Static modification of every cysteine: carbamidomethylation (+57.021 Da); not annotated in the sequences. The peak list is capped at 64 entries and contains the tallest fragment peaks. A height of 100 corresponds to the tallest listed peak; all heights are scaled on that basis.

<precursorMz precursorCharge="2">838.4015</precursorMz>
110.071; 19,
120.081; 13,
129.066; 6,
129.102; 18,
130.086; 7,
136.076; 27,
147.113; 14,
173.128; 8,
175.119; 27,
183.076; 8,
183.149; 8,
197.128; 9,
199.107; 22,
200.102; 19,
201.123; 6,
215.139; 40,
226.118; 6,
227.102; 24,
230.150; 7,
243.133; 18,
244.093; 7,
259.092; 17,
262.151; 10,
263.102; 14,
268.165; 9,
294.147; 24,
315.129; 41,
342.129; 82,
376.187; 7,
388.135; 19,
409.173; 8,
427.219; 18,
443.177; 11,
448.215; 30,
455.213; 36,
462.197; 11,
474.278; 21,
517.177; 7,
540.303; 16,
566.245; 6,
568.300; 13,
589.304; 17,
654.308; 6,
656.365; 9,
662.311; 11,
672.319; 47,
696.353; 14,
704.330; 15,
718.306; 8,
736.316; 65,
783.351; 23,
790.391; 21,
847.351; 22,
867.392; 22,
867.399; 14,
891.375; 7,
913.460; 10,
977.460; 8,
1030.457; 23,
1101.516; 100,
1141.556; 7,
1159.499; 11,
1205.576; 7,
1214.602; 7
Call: AQDFIPINDVN[+0.9840]GESR
Estimated confidence: 0.98
Lower-ranked matches: none close
Formula: C71H110N20O27; Calculated mass: 1674.7849 Da; Intensity explained: 25%; Order not fixed by the main ion series: A1-Q2, P6-I7, N8-D9, V10-N11, G12-E13
Labelled peaks: 120.081: F immonium | 175.119: y1+ | 183.076: b2-NH3+ | 200.102: b2+ | 262.151: y2+ | 315.129: b3+ | 376.187: int DFI | 448.215: y4+ | 462.197: b4+ | 654.308: int PINDVN[+0.9840] | 662.311: y6+ | 891.375: y8+ | 1101.516: y10+ | 1214.602: y11+

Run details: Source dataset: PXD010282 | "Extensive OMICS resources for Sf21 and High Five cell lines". Species listed for the study: Spodoptera frugiperda and Trichoplusia ni. Experimental condition: strain: Sf21; material: cells; extract: tryptic peptides, high pH reversed-phase prefractionated; method: MaxQuant Andromeda peak list, HCD FTMS. The sample was digested using trypsin. The software merged each recognised isotope cluster into one peak at charge 1.